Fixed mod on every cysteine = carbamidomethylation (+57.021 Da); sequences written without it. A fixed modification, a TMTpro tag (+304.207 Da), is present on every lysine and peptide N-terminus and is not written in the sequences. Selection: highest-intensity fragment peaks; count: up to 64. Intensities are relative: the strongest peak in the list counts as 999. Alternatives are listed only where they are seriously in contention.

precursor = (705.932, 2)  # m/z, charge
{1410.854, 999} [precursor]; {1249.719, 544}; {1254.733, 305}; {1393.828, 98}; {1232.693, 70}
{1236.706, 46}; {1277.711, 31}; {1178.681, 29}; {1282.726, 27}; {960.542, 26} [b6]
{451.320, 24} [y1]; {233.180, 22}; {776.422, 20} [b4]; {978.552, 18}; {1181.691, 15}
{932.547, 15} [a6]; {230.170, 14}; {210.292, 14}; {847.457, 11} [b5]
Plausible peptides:
- GREEAIK | probable
PTMs: only the fixed ones | Calculated monoisotopic mass: 1409.8488 Da | Matched intensity: 47% | Backbone bonds with an ion: 3 of 6 | Protein's organism: Python bivittatus | Observed mass: 1409.849 Da | Stretches of unproven order: G1-E4

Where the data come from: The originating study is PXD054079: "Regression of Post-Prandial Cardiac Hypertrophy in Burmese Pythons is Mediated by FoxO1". Species: Python bivittatus. Recorded for this sample: material: heart ventricle tissue; mixed: pooled feeding timepoints (TMT multiplex). Digestion was done with trypsin. Recorded on Q Exactive HF-X. Charge deconvolution was applied to those fragments whose charge was readable.